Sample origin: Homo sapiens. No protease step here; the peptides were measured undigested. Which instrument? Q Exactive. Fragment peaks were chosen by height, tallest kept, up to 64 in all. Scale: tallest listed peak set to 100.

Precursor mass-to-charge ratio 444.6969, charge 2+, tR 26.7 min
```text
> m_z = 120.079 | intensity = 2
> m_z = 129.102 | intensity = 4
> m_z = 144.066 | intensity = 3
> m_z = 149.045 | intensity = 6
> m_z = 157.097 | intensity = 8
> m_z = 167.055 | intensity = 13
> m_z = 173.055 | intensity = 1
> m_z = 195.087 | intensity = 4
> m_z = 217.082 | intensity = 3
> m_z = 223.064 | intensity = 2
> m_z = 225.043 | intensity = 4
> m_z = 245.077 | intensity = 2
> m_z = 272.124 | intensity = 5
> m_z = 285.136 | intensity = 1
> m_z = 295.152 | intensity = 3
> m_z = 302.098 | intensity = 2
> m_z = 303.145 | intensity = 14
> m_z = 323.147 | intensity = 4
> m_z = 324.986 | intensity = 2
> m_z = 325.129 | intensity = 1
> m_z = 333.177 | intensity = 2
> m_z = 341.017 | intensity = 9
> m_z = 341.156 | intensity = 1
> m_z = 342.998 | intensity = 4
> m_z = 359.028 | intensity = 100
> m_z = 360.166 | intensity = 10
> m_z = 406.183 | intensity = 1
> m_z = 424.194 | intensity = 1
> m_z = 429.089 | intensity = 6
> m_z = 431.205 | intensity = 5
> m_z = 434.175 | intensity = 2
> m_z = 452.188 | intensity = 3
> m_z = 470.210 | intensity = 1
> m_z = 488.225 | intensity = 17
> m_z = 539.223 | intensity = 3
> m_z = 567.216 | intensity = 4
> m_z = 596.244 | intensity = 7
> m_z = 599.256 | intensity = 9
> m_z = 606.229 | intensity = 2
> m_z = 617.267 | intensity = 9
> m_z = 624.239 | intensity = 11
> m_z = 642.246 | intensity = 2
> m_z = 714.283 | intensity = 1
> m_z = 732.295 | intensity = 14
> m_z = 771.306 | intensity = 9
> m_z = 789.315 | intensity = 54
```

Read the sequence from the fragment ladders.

The precursor's neutral mass is 887.379 Da, given m/z 444.6969 and charge 2+.

Series: y; read from: C-terminus; start: water plus a proton (19.018):
y2 303.145: +284.127 = tentatively F + H, order unknown
y3 360.166: +57.021 = G
y4 431.205: +71.039 = A
y5 488.225: +57.020 = G
y6 617.267: +129.042 = E
y7 732.295: +115.028 = D
y8 789.315: +57.020 = G
From: last y ion; to: whole peptide (MH+); difference: 99.07 = V

b series, read from the N-terminus, beginning at a proton (1.007):
b? 157.097: +156.090 = tentatively R, or G + V, order unknown
b? 272.124: +115.027 = D

These steps get as far as VGDEGAG(284.127 Da), leaving the gaps open.

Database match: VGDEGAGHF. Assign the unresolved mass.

284.127: HF, 284.127 by calculation
Calculated mass 887.377 Da; observed 887.379 Da.

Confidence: 99%
Ions assigned: immonium F at 120.08; a2 at 129.10; b2 at 157.10; internal GD at 173.06; internal GH at 195.09; internal DE-28 at 217.08; internal DE at 245.08; b3 at 272.12; y2-18 at 285.14; internal GDE at 302.10; y2 at 303.15; internal GAGH at 323.15; y3 at 360.17; y4 at 431.21; y5 at 488.23; y6-18 at 599.26; y6 at 617.27; y7-18 at 714.28; y7 at 732.30; y8-18 at 771.31; y8 at 789.32